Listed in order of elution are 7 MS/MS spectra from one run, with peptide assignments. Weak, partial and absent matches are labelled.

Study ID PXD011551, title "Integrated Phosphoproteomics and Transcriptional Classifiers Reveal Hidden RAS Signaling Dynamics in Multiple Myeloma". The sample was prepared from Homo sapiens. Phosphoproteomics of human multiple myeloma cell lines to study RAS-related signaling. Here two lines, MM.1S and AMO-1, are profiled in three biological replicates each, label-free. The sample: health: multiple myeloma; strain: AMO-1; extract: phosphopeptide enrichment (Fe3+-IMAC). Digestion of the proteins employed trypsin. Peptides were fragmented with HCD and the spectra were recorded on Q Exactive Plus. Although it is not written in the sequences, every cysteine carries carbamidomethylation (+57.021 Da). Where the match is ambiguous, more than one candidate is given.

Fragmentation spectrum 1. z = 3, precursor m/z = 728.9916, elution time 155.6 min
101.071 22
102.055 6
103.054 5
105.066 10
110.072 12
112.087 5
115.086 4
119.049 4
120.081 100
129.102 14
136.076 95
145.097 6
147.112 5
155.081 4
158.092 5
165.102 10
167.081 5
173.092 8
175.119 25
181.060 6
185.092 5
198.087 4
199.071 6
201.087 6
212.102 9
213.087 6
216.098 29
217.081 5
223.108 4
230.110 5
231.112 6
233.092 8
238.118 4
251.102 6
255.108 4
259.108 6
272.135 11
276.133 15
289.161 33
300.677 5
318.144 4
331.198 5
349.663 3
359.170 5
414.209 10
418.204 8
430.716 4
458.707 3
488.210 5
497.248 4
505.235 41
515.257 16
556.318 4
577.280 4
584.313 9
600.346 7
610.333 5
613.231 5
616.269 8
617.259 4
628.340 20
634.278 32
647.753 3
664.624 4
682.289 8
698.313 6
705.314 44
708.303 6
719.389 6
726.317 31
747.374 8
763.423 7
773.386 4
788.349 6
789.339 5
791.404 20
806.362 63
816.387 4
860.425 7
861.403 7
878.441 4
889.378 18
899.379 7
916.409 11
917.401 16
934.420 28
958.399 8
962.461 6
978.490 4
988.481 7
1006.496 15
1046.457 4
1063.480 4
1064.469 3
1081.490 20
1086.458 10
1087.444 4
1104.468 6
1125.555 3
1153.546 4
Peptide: RSTS[Phospho]TLYSQFQTAESENR
Confidence in the match: 0.40
Alternatives: RS[Phospho]TSTLYSQFQTAESENR 0.35; RST[Phospho]STLYSQFQTAESENR 0.20
From protein: Myotubularin-related protein 5 (SBF1, O95248)
Peak labels (first sequence): 101.071 = Q immonium; 102.055 = E immonium; 112.087 = R-NH3 immonium; 120.081 = F immonium; 136.076 = Y immonium; 145.097 = int(TA-CO); 155.081 = int(TA-H2O); 158.092 = y1-NH3+; 173.092 = int(TA); 175.119 = y1+; 198.087 = int(SQ-H2O); 199.071 = int(ES-H2O); 201.087 = int(AE); 216.098 = int(SQ); 217.081 = int(ES); 223.108 = int(YS-CO); 233.092 = int(YS-H2O); 251.102 = int(YS); 272.135 = y2-NH3+; 276.133 = int(QF); 289.161 = y2+; 414.209 = b4-H3PO4+; 418.204 = y3+; 458.707 = y8-H2O++; 488.210 = y4-NH3+; 505.235 = y4+; 515.257 = b5-H3PO4+; 577.280 = b10-H3PO4++; 613.231 = b5+; 616.269 = y5-H2O+; 628.340 = b6-H3PO4+; 634.278 = y5+; 705.314 = y6+; 708.303 = b6-H2O+; 726.317 = b6+; 788.349 = y7-H2O+; 789.339 = y7-NH3+; 791.404 = b7-H3PO4+; 806.362 = y7+; 878.441 = b8-H3PO4+; 889.378 = b7+; 916.409 = y8-H2O+; 917.401 = y8-NH3+; 934.420 = y8+; 958.399 = b8-H2O+; 1006.496 = b9-H3PO4+; 1063.480 = y9-H2O+; 1064.469 = y9-NH3+; 1081.490 = y9+; 1086.458 = b9-H2O+; 1087.444 = b9-NH3+; 1104.468 = b9+

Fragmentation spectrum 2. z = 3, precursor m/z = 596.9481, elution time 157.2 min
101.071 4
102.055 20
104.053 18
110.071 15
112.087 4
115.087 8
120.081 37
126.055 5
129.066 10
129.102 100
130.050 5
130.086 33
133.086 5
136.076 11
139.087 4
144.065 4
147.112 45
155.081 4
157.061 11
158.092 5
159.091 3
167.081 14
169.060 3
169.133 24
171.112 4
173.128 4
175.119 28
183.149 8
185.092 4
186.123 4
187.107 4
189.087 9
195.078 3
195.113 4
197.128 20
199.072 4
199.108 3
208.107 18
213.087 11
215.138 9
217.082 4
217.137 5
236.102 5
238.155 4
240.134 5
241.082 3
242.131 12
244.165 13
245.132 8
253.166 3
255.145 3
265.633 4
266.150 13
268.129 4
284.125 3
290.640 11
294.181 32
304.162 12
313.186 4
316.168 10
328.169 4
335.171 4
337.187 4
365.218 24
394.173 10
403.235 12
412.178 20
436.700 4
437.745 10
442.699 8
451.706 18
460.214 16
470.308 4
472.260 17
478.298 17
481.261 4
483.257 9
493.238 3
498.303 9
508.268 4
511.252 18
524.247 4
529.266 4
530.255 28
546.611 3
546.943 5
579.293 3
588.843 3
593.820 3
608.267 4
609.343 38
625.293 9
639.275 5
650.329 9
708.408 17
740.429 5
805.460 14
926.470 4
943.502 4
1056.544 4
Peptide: EGKDVNSSS[Phospho]PVMLAFK
Confidence in the match: 0.90
Alternatives: EGKDVNSS[Phospho]SPVMLAFK 0.05
Error: +3.3 ppm | Bond coverage: 9 of 15 | From protein: Translin-associated protein X (TSNAX, Q99598)
Peak labels (first sequence): 102.055 = a1+; 104.053 = M immonium; 120.081 = F immonium; 129.102 = y1-H2O+; 130.086 = y1-NH3+; 147.112 = y1+; 169.060 = b2-H2O+; 294.181 = y2+; 316.168 = int(MLA); 328.169 = int(PVM); 365.218 = y3+; 403.235 = y7++; 412.178 = b4-H2O+; 437.745 = y8-H3PO4++; 478.298 = y4+; 481.261 = y9-H3PO4++; 511.252 = b5-H2O+; 529.266 = b5+; 530.255 = y9++; 609.343 = y5+; 625.293 = b6-H2O+; 708.408 = y6+; 805.460 = y7+

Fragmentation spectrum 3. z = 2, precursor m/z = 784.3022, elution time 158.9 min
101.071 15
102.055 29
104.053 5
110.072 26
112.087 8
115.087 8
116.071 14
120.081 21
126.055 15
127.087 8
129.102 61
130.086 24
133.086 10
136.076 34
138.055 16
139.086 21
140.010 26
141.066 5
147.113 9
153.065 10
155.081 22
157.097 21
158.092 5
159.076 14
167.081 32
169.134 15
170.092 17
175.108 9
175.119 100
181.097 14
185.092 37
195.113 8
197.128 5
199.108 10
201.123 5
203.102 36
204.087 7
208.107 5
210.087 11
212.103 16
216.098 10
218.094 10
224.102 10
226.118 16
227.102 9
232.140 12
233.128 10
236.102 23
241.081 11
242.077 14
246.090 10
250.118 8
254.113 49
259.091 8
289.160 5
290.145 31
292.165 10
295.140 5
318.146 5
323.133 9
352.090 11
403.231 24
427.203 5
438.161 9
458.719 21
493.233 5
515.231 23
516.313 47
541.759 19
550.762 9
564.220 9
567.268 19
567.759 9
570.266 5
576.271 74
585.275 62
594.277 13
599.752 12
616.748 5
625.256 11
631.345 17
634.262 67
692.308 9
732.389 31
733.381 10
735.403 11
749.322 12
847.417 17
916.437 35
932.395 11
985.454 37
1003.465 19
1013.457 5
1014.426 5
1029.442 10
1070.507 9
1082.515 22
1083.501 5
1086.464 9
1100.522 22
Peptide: TTS[Phospho]PSS[Phospho]DTDLLDR
Confidence in the match: 0.90
Alternatives: none found
Error: +3.0 ppm | Bond coverage: 10 of 12 | From protein: PHD finger protein 12 (PHF12, Q96QT6)
Peak labels: 112.087 = R-NH3 immonium; 158.092 = y1-NH3+; 175.108 = a2+; 175.119 = y1+; 185.092 = b2-H2O+; 203.102 = b2+; 290.145 = y2+; 352.090 = b3-H2O+; 403.231 = y3+; 458.719 = y8-H3PO4++; 516.313 = y4+; 550.762 = y10-H3PO4++; 599.752 = y10++; 631.345 = y5+; 634.262 = y11-H3PO4++; 732.389 = y6+; 847.417 = y7+; 916.437 = y8-H3PO4+; 1003.465 = y9-H3PO4+; 1014.426 = y8+; 1100.522 = y10-H3PO4+

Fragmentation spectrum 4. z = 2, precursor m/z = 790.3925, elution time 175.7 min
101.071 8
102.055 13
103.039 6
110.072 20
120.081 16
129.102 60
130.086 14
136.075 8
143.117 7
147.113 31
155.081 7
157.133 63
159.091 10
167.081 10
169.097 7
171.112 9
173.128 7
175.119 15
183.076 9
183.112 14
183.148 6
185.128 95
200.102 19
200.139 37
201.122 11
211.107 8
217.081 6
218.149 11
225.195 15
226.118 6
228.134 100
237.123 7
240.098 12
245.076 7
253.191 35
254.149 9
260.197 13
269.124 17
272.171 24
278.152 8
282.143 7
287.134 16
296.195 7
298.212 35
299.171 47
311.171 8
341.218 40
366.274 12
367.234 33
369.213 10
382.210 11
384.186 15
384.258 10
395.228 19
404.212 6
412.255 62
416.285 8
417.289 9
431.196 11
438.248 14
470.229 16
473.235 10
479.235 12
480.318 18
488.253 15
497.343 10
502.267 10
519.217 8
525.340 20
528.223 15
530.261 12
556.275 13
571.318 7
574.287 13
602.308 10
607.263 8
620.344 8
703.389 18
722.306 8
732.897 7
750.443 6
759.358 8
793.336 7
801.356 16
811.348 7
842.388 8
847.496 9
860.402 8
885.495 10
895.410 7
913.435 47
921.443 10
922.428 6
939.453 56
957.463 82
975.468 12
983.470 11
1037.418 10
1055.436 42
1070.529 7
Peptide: ALLNLPGTQTS[Phospho]GEAK
Confidence in the match: 0.85
Alternatives: ALLNLPGTQT[Phospho]SGEAK 0.15
Error: +3.2 ppm | Bond coverage: 7 of 14 | From protein: Target of EGR1 protein 1 (TOE1, Q96GM8)
Peak labels (first sequence): 101.071 = Q immonium; 102.055 = E immonium; 129.102 = y1-H2O+; 130.086 = y1-NH3+; 147.113 = y1+; 157.133 = a2+; 185.128 = b2+; 200.139 = y2-H2O+; 201.122 = y2-NH3+; 218.149 = y2+; 269.124 = int(GTQ-H2O); 287.134 = int(GTQ); 298.212 = b3+; 341.218 = int(LLN); 369.213 = int(LPGT); 382.210 = int(NLPG); 384.186 = int(PGTQ); 384.258 = a4+; 395.228 = b4-NH3+; 404.212 = y4+; 412.255 = b4+; 473.235 = y5-H3PO4+; 479.235 = y10-H3PO4++; 497.343 = a5+; 519.217 = y10-H2O++; 525.340 = b5+; 528.223 = y10++; 574.287 = y6-H3PO4+; 860.402 = y9-H3PO4+; 957.463 = y10-H3PO4+; 1037.418 = y10-H2O+; 1055.436 = y10+

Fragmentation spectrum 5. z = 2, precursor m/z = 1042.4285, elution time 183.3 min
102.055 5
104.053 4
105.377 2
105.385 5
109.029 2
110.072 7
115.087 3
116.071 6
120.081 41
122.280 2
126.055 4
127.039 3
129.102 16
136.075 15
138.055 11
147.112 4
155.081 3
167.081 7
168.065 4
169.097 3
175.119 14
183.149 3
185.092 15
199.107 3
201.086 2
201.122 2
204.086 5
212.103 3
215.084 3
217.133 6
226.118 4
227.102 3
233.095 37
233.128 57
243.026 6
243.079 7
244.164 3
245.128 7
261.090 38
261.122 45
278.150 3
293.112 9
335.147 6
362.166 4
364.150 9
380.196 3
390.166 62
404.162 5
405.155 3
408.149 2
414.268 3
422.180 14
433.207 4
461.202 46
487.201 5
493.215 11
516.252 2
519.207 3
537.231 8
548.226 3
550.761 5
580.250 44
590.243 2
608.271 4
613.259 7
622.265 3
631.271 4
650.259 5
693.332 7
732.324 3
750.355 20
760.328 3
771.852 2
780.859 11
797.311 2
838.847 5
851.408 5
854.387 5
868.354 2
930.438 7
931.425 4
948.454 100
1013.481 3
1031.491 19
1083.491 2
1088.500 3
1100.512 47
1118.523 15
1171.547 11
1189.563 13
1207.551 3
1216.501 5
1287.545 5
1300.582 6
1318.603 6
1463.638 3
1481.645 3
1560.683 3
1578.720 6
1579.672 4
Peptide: EMFPYEAST[Phospho]PTGISASCR
Confidence in the match: 0.95
Alternatives: none found
Error: -0.2 ppm | Bond coverage: 13 of 17 | From protein: Lamina-associated polypeptide 2, isoforms beta/gamma (TMPO, P42167)
Peak labels: 102.055 = a1+; 104.053 = M immonium; 120.081 = F immonium; 136.075 = Y immonium; 175.119 = y1+; 199.107 = int(PT); 201.086 = int(EA); 201.122 = int(IS); 217.133 = int(FP-CO); 233.095 = a2+; 233.128 = int(PY-CO); 243.079 = b2-H2O+; 245.128 = int(FP); 261.090 = b2+; 261.122 = int(PY); 293.112 = int(YE); 335.147 = y2+; 364.150 = int(YEA); 390.166 = int(PYE); 405.155 = y3-NH3+; 422.180 = y3+; 461.202 = int(PYEA); 487.201 = b4-H2O+; 493.215 = y4+; 516.252 = y10-H3PO4++; 537.231 = int(FPYE); 580.250 = y5+; 650.259 = b5-H2O+; 693.332 = y6+; 750.355 = y7+; 797.311 = b6+; 838.847 = y15++; 851.408 = y8+; 868.354 = b7+; 930.438 = y9-H2O+; 931.425 = y9-NH3+; 948.454 = y9+; 1031.491 = y10-H3PO4+; 1118.523 = y11-H3PO4+; 1189.563 = y12-H3PO4+; 1216.501 = y11+; 1287.545 = y12+; 1318.603 = y13-H3PO4+; 1578.720 = y15-H3PO4+

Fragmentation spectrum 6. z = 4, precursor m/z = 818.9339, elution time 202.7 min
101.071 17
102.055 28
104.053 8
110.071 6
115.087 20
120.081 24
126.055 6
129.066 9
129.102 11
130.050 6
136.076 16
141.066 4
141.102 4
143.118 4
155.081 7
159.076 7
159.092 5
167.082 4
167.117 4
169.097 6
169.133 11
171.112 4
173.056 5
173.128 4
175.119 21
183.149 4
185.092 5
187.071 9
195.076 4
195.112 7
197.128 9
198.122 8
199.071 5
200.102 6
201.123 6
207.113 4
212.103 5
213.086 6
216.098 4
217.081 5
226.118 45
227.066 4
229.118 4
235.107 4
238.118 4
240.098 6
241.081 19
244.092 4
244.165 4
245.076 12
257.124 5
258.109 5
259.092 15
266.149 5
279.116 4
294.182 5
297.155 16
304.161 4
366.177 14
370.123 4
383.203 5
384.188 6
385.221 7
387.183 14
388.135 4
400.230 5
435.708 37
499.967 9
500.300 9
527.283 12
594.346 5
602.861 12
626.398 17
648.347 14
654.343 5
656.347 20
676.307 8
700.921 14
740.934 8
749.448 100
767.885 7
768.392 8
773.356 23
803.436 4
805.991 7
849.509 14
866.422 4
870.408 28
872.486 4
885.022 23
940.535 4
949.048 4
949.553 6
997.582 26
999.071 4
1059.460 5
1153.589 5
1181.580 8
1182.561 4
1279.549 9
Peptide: VERPPS[Phospho]PFSMAPQASLPPVPPRLDLLPQR
Confidence in the match: 0.95
Alternatives: none found
Error: +3.8 ppm | Bond coverage: 13 of 28 | From protein: E3 ubiquitin-protein ligase CBL (CBL, P22681)
Peak labels: 101.071 = Q immonium; 102.055 = E immonium; 104.053 = M immonium; 120.081 = F immonium; 175.119 = y1+; 201.123 = a2+; 229.118 = b2+; 294.182 = int(PPV); 297.155 = int(APQ); 383.203 = y3-NH3+; 384.188 = int(PQAS); 385.221 = b3+; 400.230 = y3+; 499.967 = y13+++; 500.300 = y13+++ isotope; 594.346 = y10-NH3++; 602.861 = y10++; 626.398 = y5+; 648.347 = b6-H3PO4+; 700.921 = y12++; 740.934 = y13-NH3++; 749.448 = y13++; 805.991 = y14++; 849.509 = y15++; 885.022 = y16++; 940.535 = y17-NH3++; 949.048 = y17++; 949.553 = y17++ isotope; 997.582 = y18++; 1059.460 = b9-H2O+; 1181.580 = b11-H3PO4+; 1279.549 = b11+

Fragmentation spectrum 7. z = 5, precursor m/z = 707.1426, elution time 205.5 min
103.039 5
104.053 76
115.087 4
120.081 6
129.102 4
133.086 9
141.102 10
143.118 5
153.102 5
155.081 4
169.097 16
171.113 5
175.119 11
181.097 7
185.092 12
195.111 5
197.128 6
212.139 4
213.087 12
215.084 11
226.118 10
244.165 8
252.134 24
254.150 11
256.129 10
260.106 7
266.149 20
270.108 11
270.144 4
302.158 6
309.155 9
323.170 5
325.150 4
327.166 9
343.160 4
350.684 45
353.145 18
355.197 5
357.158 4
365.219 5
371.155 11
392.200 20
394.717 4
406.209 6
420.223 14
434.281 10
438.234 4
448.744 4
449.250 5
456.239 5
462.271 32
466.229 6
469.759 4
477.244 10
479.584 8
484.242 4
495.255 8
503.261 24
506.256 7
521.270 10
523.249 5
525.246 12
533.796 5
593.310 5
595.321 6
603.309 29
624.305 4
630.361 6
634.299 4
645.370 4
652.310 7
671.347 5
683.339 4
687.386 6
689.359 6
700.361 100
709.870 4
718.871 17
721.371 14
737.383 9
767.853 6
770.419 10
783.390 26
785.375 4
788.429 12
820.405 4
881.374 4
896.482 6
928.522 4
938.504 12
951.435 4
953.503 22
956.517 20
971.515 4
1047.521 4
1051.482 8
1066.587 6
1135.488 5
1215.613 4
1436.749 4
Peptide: GAMPPAPVPAGTPAPPGPATMMPDGTLGLT[Phospho]PPTTER
Confidence in the match: 0.90
Alternatives: none found
Error: +3.3 ppm | Bond coverage: 13 of 35 | From protein: Non-POU domain-containing octamer-binding protein (NONO, Q15233)
Peak labels: 104.053 = M immonium; 141.102 = int(PA-CO); 143.118 = int(LG-CO); 155.081 = int(PG); 169.097 = int(PA); 171.113 = int(LG); 175.119 = y1+; 185.092 = int(PD-CO); 195.111 = int(PP); 197.128 = int(PV); 213.087 = int(PD); 226.118 = int(PAG); 252.134 = int(PPG); 256.129 = int(GTP); 260.106 = b3+; 266.149 = int(PPA); 270.108 = int(PDG); 270.144 = int(TPA); 302.158 = y5++; 323.170 = int(APPG); 327.166 = int(PAGT); 350.684 = y6++; 357.158 = b4+; 365.219 = int(PAPV); 371.155 = int(PDGT); 392.200 = y7-H3PO4++; 420.223 = int(PAPPG); 448.744 = y8-H3PO4++; 449.250 = y8-H3PO4++ isotope; 462.271 = int(PPAPV); 484.242 = int(PDGTL); 495.255 = int(PAGTPA); 506.256 = y4+; 521.270 = int(PPGPAT); 525.246 = b6+; 533.796 = y10-H3PO4++; 603.309 = y5+; 624.305 = y11-H2O++; 683.339 = y6-NH3+; 700.361 = y6+; 718.871 = y14-H3PO4++; 721.371 = b8+; 767.853 = y14++; 881.374 = y7+; 896.482 = y8-H3PO4+; 953.503 = y9-H3PO4+; 1047.521 = b12+; 1051.482 = y9+; 1066.587 = y10-H3PO4+; 1215.613 = b14+